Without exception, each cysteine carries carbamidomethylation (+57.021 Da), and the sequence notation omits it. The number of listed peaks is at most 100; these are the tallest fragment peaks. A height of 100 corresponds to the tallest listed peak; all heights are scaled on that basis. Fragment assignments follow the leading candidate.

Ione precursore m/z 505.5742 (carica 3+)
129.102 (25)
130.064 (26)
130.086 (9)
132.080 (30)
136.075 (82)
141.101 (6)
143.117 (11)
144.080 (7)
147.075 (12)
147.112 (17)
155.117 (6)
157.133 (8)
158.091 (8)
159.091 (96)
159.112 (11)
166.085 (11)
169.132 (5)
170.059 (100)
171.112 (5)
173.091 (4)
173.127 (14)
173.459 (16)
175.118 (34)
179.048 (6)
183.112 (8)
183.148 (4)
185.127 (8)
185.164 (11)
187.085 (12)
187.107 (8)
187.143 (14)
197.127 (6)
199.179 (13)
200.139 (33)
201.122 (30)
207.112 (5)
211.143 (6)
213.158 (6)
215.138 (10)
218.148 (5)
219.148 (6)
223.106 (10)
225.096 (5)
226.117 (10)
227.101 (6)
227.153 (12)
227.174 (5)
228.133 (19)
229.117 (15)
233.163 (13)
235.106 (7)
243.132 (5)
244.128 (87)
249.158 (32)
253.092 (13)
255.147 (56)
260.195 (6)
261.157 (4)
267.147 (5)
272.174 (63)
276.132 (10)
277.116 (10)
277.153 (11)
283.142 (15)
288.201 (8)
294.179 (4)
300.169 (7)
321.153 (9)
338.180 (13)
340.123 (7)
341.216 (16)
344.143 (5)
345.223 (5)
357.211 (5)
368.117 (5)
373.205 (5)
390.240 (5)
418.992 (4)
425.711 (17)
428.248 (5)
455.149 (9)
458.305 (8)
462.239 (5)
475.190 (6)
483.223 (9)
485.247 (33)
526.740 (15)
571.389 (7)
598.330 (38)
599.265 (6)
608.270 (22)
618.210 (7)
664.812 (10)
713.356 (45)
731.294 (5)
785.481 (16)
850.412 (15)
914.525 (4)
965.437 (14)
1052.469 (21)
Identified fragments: 175.118 is y1; 338.180 is y2; 485.247 is y3; 598.330 is y4; 713.356 is y5; 850.412 is y6; 425.711 is y6^2; 965.437 is y7; 483.223 is y7^2; 1052.469 is y8; 526.740 is y8^2; 608.270 is y9^2; 664.812 is y10^2; 300.169 is b2; 158.091 is y1-17; 321.153 is y2-17; 599.265 is y9-18^2; 272.174 is a2; 340.123 is int. SDH; 368.117 is int. DHD; 455.149 is int. SDHD; 136.075 is Imm-Y; 159.091 is Imm-W
Best hit: WLYSDHDIFYR
Match confidence: almost certain
Other contenders: none in contention
PTMs: none
Monoisotopic mass: 1513.6990 Da
Share of listed intensity explained: 37%
Cleavages seen: 10 of 10
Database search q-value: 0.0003
Observed mass: 1513.701 Da

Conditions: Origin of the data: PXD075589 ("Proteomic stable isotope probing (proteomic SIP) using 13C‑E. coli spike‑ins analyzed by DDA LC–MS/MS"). The sample: organism: mouse gut microbiome with Escherichia coli spike-in; material: feces peptides spiked with E. coli peptides; treatment: 13C-labeled E. coli peptide spike-in; dose: 50 atom% 13C. The digestion used trypsin. Note that the data were acquired on Orbitrap Fusion with HCD fragmentation.